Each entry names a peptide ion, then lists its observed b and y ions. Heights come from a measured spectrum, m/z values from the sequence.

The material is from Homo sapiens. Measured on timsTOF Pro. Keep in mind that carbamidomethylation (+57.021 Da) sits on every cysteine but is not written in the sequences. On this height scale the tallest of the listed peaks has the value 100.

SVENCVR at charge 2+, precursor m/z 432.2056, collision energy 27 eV
430.193 41 b4
434.218 33 y3
548.261 87 y4
677.304 100 y5
776.372 13 y6

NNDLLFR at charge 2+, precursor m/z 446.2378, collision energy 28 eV
322.187 100 y2
344.120 23 b3
435.271 33 y3
548.355 43 y4
663.382 29 y5
777.425 40 y6

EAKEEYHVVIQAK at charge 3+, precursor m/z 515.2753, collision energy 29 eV
329.182 49 b3
346.208 74 y3
458.225 50 b4
459.293 60 y4
479.279 75 y8++
543.267 56 b9++
543.801 73 y9++
558.361 56 y5
599.809 78 b10++
608.322 99 y10++
657.429 68 y6
672.370 100 y11++
750.330 49 b6
794.488 46 y7
957.552 56 y8
1215.637 47 y10

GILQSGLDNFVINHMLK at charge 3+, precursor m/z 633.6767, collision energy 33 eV
260.197 23 y2
412.255 43 b4
499.287 31 b5
528.296 21 y4
558.305 61 y9++
642.339 44 y5
700.871 34 y12++
744.387 100 y13++
755.423 27 y6
808.417 32 y14++
854.492 36 y7
864.959 35 y15++
1001.560 51 y8
1115.603 43 y9
1230.630 24 y10

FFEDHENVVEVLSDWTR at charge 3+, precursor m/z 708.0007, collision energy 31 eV
559.251 8 b9++
577.273 46 y4
623.772 100 b10++
664.305 85 y5
673.307 87 b11++
777.389 76 y6
805.315 46 b6
849.908 78 y14++
876.457 84 y7
919.358 51 b7
1005.500 65 y8
1018.427 51 b8
1246.537 34 b10

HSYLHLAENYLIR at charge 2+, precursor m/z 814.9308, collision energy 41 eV
225.098 67 b2
388.162 89 b3
501.246 100 b4
564.350 40 y4
638.305 14 b5
678.393 29 y5
751.389 42 b6
807.436 32 y6
822.426 40 b7
878.473 34 y7
991.557 33 y8
1065.511 41 b9
1128.616 26 y9
1241.700 41 y10

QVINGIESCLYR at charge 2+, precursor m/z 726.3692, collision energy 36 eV
338.182 69 y2
341.218 53 b3
611.297 48 y4
698.329 100 y5
827.372 75 y6
940.456 35 y7
997.477 48 y8
1111.520 30 y9
1224.604 75 y10

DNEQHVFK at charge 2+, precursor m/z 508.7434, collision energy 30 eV
230.077 49 b2
294.181 66 y2
359.120 31 b3
393.250 29 y3
487.178 94 b4
530.309 100 y4
624.237 71 b5
658.367 35 y5
723.306 50 b6
787.410 54 y6
870.374 47 b7

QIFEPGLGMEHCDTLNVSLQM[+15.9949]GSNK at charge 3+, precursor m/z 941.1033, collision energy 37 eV
261.156 61 y2
389.218 33 b3
518.261 61 b4
547.269 54 y10++
680.303 42 y6
793.387 42 y7
864.890 46 b15++
880.419 66 y8
921.911 38 b16++
924.914 58 y16++
979.488 27 y9
990.435 18 y17++
1093.531 35 y10
1152.525 100 y21++
1209.050 14 b21++
1217.046 83 y22++
1290.580 73 y23++

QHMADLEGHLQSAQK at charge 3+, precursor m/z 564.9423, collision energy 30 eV
406.225 77 y7++
433.241 57 y4
434.735 81 y8++
468.202 50 b4
499.257 62 y9++
555.799 100 y10++
561.299 60 y5
566.764 65 b10++
674.383 41 y6
696.313 59 b6
709.828 40 b13++
811.442 16 y7
868.464 96 y8
882.377 24 b8
997.506 30 y9
1225.617 47 y11

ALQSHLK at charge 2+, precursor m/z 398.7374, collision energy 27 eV
260.197 47 y2
397.256 100 y3
400.219 39 b4
484.288 73 y4
537.278 51 b5
612.346 23 y5
725.430 52 y6